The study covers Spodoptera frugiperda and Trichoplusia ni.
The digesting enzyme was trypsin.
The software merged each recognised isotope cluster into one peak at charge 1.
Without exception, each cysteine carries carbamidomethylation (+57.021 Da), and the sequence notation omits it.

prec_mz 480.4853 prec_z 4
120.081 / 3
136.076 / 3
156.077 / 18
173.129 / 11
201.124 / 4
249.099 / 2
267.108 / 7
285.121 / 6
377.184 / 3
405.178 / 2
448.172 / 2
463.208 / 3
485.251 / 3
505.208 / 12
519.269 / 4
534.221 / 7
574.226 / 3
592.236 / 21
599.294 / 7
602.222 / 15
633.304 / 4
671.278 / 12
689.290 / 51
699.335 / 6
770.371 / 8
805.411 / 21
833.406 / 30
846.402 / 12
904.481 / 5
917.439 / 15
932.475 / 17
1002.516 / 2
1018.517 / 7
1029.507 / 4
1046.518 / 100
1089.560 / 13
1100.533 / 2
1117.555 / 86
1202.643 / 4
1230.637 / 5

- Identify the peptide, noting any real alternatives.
  SLFHNPHVNALPSGYEH
Match probability: 99%

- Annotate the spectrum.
  156.077 y(1) | 285.121 y(2) | 505.208 y(4) | 592.236 y(5) | 689.290 y(6) | 201.124 b(2) | 485.251 b(4) | 599.294 b(5) | 833.406 b(7) | 932.475 b(8) | 1046.518 b(9) | 1117.555 b(10) | 1230.637 b(11) | 267.108 y(2)-H2O | 574.226 y(5)-H2O | 671.278 y(6)-H2O | 1100.533 b(10)-NH3 | 173.129 a(2) | 805.411 a(7) | 904.481 a(8) | 1018.517 a(9) | 1089.560 a(10) | 1202.643 a(11) | 405.178 int(PSGY) | 519.269 int(PHVNA) | 534.221 int(PSGYE) | 120.081 imm F | 136.076 imm Y

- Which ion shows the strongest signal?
  The m/z 1046.518 peak is b(9), meaning the first 9 residues (SLFHNPHVN), charge 1+.